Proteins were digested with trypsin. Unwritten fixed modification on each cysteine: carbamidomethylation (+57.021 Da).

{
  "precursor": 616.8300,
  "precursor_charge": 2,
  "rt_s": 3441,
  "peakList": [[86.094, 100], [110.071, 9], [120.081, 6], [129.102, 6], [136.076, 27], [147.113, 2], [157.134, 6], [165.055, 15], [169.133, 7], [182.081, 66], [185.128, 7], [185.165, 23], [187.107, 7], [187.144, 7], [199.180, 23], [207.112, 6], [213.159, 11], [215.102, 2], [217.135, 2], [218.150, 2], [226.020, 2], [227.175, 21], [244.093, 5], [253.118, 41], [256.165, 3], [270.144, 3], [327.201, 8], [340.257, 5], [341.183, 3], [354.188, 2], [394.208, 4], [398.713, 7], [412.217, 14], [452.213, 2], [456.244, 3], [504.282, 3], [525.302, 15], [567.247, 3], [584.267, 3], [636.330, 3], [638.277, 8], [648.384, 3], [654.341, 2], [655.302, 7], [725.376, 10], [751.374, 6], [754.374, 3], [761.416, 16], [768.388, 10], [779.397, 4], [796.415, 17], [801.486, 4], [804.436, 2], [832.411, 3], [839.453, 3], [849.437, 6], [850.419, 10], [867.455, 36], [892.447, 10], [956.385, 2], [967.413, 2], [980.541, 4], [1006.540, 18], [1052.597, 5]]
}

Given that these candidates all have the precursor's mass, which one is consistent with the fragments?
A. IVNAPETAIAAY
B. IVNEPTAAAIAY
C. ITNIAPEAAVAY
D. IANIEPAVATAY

Answer B: IVNEPTAAAIAY.

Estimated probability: 0.99
Peaks accounted for: 182.081 [y1], 253.118 [y2], 867.455 [b9], 136.076 [imm(Y)], 185.165 [a2], 796.415 [b8], 525.302 [int. PTAAAI], 412.217 [int. PTAAA], 213.159 [b2], 725.376 [b7], 327.201 [b3], 185.128 [int. AI], 849.437 [b9-H2O], 157.134 [int. AI-CO], 244.093 [int. NE], 980.541 [b10], 779.397 [b8-NH3], 341.183 [int. PTAA], 256.165 [int. AAI], 270.144 [int. PTA], 636.330 [b6-H2O], 456.244 [b4], 654.341 [b6]